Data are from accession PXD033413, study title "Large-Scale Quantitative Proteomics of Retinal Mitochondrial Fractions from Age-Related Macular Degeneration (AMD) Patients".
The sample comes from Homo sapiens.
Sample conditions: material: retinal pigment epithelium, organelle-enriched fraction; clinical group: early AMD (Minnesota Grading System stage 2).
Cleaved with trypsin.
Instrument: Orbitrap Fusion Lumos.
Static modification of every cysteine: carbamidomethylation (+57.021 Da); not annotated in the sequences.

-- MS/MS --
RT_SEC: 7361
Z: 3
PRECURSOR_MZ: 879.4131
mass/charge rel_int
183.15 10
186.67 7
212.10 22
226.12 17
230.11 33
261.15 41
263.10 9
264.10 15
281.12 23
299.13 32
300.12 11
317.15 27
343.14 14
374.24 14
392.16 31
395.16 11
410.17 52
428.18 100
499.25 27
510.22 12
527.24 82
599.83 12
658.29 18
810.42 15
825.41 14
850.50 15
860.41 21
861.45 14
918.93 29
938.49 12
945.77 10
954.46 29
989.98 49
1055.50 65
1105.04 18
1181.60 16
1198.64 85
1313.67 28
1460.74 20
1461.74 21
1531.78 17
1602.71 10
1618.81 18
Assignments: int(TQ-H2O) 212.10; int(TQ) 230.11; y2 261.15; int(STQ-H2O) 299.13; b3 300.12; int(STQ) 317.15; y3 374.24; b4-H2O 410.17; b4 428.18; a5 499.25; b5-NH3 510.22; b5 527.24; y10^2+ 599.83; b6 658.29; y7 860.41; y16^2+ 918.93; y17^2+ 954.46; y18^2+ 989.98; y19^2+ 1055.50; y20^2+ 1105.04; y10-NH3 1181.60; y10 1198.64; y11 1313.67; y12 1460.74; y12 isotope 1461.74; y13 1531.78; y14 1618.81
Leading candidate: (-17.03)-QSTQVMAASMSAFDPLKNQDEINK, 0.99
Mods: cyclisation to pyroglutamate on the N-terminus | Calculated mass: 2635.2258 Da | Error: -3.2 ppm | Share of listed intensity explained: 80% | Cleavages seen: 14 of 23 | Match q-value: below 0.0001 | Source protein: Protein TFG (TFG, Q92734) | Position in protein: 156-179 | Protein's organism: Homo sapiens | Observed mass: 2635.217 Da